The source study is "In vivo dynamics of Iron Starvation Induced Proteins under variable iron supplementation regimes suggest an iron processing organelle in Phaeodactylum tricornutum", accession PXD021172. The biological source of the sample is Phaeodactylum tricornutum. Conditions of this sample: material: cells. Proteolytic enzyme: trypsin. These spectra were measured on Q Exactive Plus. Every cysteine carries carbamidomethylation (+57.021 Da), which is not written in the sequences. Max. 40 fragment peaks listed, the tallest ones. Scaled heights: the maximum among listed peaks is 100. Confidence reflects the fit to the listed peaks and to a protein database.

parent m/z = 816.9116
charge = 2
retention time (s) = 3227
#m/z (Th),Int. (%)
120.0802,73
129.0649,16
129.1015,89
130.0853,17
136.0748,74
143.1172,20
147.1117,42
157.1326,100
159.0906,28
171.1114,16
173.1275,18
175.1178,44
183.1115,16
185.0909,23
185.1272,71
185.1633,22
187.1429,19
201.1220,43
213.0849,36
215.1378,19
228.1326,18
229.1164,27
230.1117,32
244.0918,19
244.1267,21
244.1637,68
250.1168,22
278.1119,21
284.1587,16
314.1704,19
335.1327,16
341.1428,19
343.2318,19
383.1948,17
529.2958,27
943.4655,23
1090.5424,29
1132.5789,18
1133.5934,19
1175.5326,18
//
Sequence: AIETQFDEAVADVPK (prob. 0.99)
Calculated mass: 1631.8043 Da
Mass error: +2.7 ppm
Bonds covered: 8 of 14
Taxon: Phaeodactylum tricornutum
Order taken from the database: A1-I2, T4-Q5, D7-V10, A11-D12
What each peak is:
120.0802 immonium F
129.1015 y1-H2O
130.0853 y1-NH3
147.1117 y1
157.1326 a2
185.1272 b2
244.1637 y2
314.1704 b3
343.2318 y3
529.2958 y5
943.4655 y9
1090.5424 y10